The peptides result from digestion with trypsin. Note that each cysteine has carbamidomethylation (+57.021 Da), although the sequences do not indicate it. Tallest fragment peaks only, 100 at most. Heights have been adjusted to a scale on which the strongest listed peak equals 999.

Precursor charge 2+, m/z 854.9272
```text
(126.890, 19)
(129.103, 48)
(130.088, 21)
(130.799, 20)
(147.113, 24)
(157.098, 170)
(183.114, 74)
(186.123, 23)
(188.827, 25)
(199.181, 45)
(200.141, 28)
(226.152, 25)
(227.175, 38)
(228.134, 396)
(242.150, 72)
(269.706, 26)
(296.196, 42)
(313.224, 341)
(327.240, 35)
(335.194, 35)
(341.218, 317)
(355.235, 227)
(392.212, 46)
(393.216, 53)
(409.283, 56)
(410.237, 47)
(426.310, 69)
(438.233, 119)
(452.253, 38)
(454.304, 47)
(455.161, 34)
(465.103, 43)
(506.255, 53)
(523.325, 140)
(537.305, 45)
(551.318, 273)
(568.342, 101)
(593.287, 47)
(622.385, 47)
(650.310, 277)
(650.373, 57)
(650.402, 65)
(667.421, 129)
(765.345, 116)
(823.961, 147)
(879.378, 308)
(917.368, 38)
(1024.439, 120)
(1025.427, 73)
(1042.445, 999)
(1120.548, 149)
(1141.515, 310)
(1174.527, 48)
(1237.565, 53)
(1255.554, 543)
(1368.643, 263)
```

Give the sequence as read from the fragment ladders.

Precursor at m/z 854.9272 and 2+, hence neutral mass 1707.840 Da.

Reading the y ions from the C-terminus, with water plus a proton (19.018) as the start:
y1 147.113: +128.095 = K
y3 335.194: +188.081 = a gap that could be G + M, or S + T
y4 392.212: +57.018 = G
y5 506.255: +114.043 = N
y6 593.287: +87.032 = S
y7 650.310: +57.023 = G
y8 765.345: +115.035 = D
y9 879.378: +114.033 = N
y10 1042.445: +163.067 = Y
y11 1141.515: +99.070 = V
y12 1255.554: +114.039 = N
y13 1368.643: +113.089 = L/I
Gap from the last y ion to MH+: 340.20 = a gap that this step does not resolve

b fragments, read from the N-terminus, starting with one proton (1.007):
b ion 157.098: +156.091 = a gap that could be R, or G + V
b ion 228.134: +71.036 = A
b ion 341.218: +113.084 = L/I
b ion 454.304: +113.086 = L/I
b ion 568.342: +114.038 = N
b ion 667.421: +99.079 = V

The steps fix (156.091 Da)ALLNVYNDGSNG(188.081 Da)K, where a mass stands for residues that they leave open. Each L may be isoleucine.

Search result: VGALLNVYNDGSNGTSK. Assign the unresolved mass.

156.091 = VG (calculated 156.090)
188.081 = TS (calculated 188.080)
Its calculated mass is 1707.843 Da, and the precursor gives 1707.840.

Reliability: 0.99
Fragment annotation:
mz,ion
129.103,a2
130.088,y1-NH3
147.113,y1
157.098,b2
199.181,internal LL-CO
200.141,a3
227.175,internal LL
228.134,b3
242.150,internal GAL
313.224,a4
335.194,y3
341.218,b4
355.235,internal GALL
392.212,y4
426.310,a5
454.304,b5
506.255,y5
551.318,b6-NH3
568.342,b6
593.287,y6
650.310,y7
667.421,b7
765.345,y8
879.378,y9
1024.439,y10-H2O
1025.427,y10-NH3
1042.445,y10
1141.515,y11
1237.565,y12-H2O
1255.554,y12
1368.643,y13